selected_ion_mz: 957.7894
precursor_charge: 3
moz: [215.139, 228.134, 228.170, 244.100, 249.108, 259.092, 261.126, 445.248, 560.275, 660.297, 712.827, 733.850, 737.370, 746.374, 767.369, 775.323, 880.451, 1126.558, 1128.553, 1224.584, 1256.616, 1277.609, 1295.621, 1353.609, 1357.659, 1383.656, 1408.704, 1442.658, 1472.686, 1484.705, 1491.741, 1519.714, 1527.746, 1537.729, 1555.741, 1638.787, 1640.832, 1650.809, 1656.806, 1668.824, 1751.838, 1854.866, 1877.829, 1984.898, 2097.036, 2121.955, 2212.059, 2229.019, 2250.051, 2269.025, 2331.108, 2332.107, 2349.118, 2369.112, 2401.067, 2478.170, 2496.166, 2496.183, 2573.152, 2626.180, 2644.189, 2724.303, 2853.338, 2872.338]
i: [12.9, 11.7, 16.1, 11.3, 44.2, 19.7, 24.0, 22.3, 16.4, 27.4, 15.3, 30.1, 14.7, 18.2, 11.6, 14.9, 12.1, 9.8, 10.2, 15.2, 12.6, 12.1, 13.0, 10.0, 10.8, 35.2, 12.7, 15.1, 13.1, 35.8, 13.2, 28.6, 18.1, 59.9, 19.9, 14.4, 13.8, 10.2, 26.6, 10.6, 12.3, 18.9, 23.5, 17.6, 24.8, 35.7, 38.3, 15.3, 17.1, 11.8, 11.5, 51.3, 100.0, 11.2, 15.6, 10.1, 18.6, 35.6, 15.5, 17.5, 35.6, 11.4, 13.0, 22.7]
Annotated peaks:
- y5, 660.297
- y6 +N(deam), 775.323
- y12, 1519.714
- y16, 1877.829
- y19 +THL, 2229.019
- y21 +GD, 2401.067
- y23 +TA, 2573.152
- y24 +A, 2644.189
- b2 +VK, 228.170
- b20, 2097.036
- b21 +N(deam), 2212.059
- b22 +H, 2349.118
- b23 +F, 2496.183
- b25 +VE, 2724.303
- y2-H2O, 259.092
- y9-NH3, 1126.558
- y24-H2O, 2626.180
- b22-H2O, 2331.108
- b22-NH3, 2332.107
- b23-H2O, 2478.170
- LGG internal, 228.134
Top candidate: VKATAGDTHLGGEDFDNRLVN(deam)HFVEE (confidence 90%)
Molecular formula: C124H187N35O44 | Precursor mass error: -0.3 ppm | Intensity explained: 40% | Protein match: Heat shock 70 kDa protein 1A (HSPA1A, P0DMV8)

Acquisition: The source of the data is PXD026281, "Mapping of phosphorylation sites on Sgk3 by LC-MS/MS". Biological source: Homo sapiens. The study maps phosphorylation sites on recombinant human Sgk3 kinase purified from two expression hosts, insect Sf9 cells and human HEK 293T cells, to check stimulation loop, turn motif and hydrophobic motif phosphorylation. Each purified protein was digested with GluC and analysed by LC-MS/MS. Sample details: strain: HEK 293T cells (expression host); material: purified recombinant Sgk3 protein; extract: GluC digest. Digestion protease: Glu-C. MS instrument: Q Exactive. The software merged each recognised isotope cluster into one peak at charge 1.